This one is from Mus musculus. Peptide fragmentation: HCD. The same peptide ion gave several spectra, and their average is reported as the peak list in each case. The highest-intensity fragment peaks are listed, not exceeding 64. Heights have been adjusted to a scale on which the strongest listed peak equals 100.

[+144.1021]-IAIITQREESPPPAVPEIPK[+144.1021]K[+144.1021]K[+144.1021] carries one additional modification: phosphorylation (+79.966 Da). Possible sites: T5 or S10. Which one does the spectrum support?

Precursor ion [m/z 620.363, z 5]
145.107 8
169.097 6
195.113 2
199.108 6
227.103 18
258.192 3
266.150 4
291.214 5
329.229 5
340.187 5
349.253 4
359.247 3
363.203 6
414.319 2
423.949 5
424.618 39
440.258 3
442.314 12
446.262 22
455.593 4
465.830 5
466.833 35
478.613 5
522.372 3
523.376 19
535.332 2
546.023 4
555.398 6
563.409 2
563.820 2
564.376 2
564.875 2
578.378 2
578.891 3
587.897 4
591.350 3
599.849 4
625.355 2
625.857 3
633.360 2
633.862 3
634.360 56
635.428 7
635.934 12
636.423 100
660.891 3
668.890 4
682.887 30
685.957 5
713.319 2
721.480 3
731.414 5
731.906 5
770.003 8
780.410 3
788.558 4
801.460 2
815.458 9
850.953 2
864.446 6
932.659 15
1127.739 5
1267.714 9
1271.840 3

The modification is assigned to S10: [+144.1021]-IAIITQREES[+79.9663]PPPAVPEIPK[+144.1021]K[+144.1021]K[+144.1021]. What is seen for b8++ at 535.332 and b9++ at 599.849 fits S10 and does not fit T5.

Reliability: high
Interpreted peaks: 291.214 y1, 563.409 y2, 932.659 y4, 466.833 y4++, 523.376 y5++, 349.253 y5+++, 587.897 y6++, 1271.840 y7, 636.423 y7++, 424.618 y7+++, 685.957 y8++, 721.480 y9++, 770.003 y10++, 546.023 y11+++, 578.378 y12+++, 258.192 b1, 329.229 b2, 442.314 b3, 555.398 b4, 535.332 b8++, 599.849 b9++, 864.446 b14++, 578.891 y6-H2O++, 1267.714 b10-H3PO4, 634.360 b10-H3PO4++, 682.887 b11-H3PO4++, 731.414 b12-H3PO4++, 815.458 b14-H3PO4++, 414.319 a3, 169.097 int PA, 195.113 int PP, 199.108 int PE-CO, 227.103 int PE, 266.150 int PPA, 340.187 int PEI, 363.203 int PPPA, 145.107 tag ion, 731.906 b12-H3PO4++ isotope